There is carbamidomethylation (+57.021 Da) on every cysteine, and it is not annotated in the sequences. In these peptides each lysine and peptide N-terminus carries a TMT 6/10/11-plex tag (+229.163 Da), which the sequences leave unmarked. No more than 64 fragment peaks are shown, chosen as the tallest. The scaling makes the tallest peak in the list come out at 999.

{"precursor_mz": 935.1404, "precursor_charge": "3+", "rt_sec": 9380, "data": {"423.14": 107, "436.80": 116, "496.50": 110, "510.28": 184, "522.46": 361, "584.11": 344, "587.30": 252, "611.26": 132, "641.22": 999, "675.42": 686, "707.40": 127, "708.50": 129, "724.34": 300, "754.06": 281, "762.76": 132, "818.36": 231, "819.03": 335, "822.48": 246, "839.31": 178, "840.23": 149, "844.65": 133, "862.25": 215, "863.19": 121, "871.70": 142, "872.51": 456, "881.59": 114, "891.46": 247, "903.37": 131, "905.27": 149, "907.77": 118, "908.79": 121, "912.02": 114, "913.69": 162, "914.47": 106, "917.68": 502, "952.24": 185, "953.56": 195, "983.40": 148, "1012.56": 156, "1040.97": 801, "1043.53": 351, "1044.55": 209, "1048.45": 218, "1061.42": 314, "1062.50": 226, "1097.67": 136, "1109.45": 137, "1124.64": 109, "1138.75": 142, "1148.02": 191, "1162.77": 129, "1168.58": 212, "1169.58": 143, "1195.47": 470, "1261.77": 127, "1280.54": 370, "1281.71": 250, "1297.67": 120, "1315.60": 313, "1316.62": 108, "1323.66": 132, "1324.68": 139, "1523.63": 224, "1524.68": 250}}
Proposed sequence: KPGMFFNPEESELDLTYGN(deam)R [more likely than not]
Precursor neutral mass: 2802.399 Da
Ions assigned: 611.26 is y5 | 724.34 is y6 | 839.31 is y7 | 1168.58 is y10 | 1297.67 is y11 | 1523.63 is y13 | 762.76 is y13^2+ | 1109.45 is y19^2+ | 587.30 is b1 | 872.51 is b4 | 436.80 is b4^2+ | 754.06 is b9^2+ | 818.36 is b10^2+ | 862.25 is b11^2+ | 1040.97 is b14^2+ | 1148.02 is b16^2+ | 1315.60 is b19^2+ | 510.28 is y4 or b5^2+ | 1280.54 is b7 or y11-NH3 | 1169.58 is y10 M+1 | 1524.68 is y13 M+1

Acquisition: The biological source of the sample is Homo sapiens. Recorded for this sample: run type: fraction series; strain: Jurkat; material: cells; health: T-cell acute lymphoblastic leukemia cell line; time: 4 hours; tmt channels: vehicle (DMSO) x3, ALV1 1 µM, ALV2 1 µM; fraction: 1. For digestion, trypsin was used. Mass spectrometer Orbitrap Fusion Lumos, fragmentation CID. Fragment masses are of low resolution, good to about 0.5 m/z.